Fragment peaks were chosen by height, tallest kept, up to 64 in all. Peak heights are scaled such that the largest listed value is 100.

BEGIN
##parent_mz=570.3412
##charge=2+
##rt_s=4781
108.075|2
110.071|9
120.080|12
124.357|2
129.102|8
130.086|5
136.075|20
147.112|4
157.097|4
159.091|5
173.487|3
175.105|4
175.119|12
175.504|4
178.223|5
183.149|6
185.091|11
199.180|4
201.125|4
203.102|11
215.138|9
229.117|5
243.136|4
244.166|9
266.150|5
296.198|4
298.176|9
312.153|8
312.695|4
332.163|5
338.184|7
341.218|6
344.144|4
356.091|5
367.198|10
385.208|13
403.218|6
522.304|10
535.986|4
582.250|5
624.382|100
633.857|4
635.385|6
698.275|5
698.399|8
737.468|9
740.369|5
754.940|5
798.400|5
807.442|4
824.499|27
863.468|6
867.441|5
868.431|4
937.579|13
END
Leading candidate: TTLSLPAPAIR
How sure: 99%
Error: -2.8 ppm; Matched intensity: 49%; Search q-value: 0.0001; Taxon: Homo sapiens; Precursor neutral mass: 1138.668 Da; Order not fixed by the main ion series: P6-I10
Interpreted peaks:
y1: 175.12
b2-H2O: 185.09
int. LS: 201.13
b2: 203.10
int. TL: 215.14
int. PAP: 266.15
b3-H2O: 298.18
y6^2: 312.70
b4-H2O: 385.21
b4: 403.22
y6: 624.38
y7: 737.47
y8: 824.50
y9: 937.58

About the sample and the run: The sample was obtained from Homo sapiens. Recorded for this sample: material: retinal pigment epithelium, organelle-enriched fraction; clinical group: no AMD (Minnesota Grading System stage 1). Proteins were proteolysed with trypsin. Acquisition was done on Orbitrap Fusion Lumos.